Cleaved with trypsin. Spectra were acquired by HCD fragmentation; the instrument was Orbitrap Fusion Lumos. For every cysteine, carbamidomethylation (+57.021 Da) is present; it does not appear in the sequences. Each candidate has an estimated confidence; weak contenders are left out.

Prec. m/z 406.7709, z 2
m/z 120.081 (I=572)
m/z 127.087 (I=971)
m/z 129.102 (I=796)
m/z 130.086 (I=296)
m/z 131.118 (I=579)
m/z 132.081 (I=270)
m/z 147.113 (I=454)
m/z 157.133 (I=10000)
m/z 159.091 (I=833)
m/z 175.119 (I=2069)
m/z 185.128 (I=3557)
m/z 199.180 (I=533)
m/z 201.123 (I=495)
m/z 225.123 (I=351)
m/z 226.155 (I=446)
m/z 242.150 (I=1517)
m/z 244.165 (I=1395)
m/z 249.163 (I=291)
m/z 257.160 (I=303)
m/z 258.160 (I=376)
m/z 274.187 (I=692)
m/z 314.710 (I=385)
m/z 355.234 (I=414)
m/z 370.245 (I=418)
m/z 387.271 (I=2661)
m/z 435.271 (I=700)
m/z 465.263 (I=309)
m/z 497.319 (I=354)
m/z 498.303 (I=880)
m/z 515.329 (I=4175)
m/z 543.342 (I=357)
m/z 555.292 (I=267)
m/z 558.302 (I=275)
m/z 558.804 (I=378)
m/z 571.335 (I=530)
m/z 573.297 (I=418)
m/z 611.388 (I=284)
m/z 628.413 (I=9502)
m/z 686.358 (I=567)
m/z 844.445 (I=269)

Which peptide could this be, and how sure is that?
AILQLVR (0.95) or ALLQLVR (0.05)
Leucine and isoleucine cannot be told apart here.

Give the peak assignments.
y1	175.119
y2	274.187
y3	387.271
y4	515.329
y5	628.413
y5^2	314.710
b2	185.128
y2-NH3	257.160
y3-NH3	370.245
y4-H2O	497.319
y4-NH3	498.303
y5-NH3	611.388
a2	157.133
int LQ	242.150
int ILQ	355.234